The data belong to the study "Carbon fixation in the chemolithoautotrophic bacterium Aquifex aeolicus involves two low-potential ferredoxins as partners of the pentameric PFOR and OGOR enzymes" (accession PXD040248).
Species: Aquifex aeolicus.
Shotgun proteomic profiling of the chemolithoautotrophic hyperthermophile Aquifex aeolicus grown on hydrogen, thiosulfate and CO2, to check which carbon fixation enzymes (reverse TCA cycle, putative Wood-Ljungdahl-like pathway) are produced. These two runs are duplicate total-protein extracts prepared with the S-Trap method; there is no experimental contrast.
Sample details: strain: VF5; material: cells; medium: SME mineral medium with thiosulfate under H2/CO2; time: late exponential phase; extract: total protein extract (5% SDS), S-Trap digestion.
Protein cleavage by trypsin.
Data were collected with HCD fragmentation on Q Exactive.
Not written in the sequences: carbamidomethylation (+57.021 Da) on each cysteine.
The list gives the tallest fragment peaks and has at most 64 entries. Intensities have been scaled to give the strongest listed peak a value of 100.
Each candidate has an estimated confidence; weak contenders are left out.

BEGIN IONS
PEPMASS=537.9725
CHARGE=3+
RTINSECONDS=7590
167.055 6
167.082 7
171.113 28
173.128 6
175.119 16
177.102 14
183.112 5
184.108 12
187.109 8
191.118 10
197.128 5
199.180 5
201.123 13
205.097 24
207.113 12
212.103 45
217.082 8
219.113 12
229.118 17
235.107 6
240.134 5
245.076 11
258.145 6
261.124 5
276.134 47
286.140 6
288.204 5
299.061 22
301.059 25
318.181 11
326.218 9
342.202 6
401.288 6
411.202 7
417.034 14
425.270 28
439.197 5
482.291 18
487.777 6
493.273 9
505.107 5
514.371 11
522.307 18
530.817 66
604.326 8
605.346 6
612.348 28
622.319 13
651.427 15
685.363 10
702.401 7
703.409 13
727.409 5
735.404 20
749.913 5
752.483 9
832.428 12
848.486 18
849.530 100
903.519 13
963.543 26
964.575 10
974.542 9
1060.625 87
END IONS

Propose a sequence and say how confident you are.
1) IGFAYPNPTHLIIR [0.99]

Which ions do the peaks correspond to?
m/z 171.113: b2
m/z 175.119: y1
m/z 177.102: internal GF-CO
m/z 184.108: internal PN-CO
m/z 191.118: internal FA-CO
m/z 205.097: internal GF
m/z 207.113: internal AY-CO
m/z 212.103: internal PN
m/z 219.113: internal FA
m/z 235.107: internal AY
m/z 261.124: internal YP
m/z 276.134: internal GFA
m/z 288.204: y2
m/z 318.181: b3
m/z 326.218: y5++
m/z 401.288: y3
m/z 425.270: y7++
m/z 439.197: internal GFAY
m/z 482.291: y8++
m/z 514.371: y4
m/z 522.307: y9-NH3++
m/z 530.817: y9++
m/z 612.348: y10++
m/z 651.427: y5
m/z 749.913: y13++
m/z 752.483: y6
m/z 849.530: y7
m/z 1060.625: y9
Probable second peptide in the scan: IDILEFAQK [z=2] - b2 229.118, b3 342.202, y4 493.273, y5 622.319, y6 735.404, y7 848.486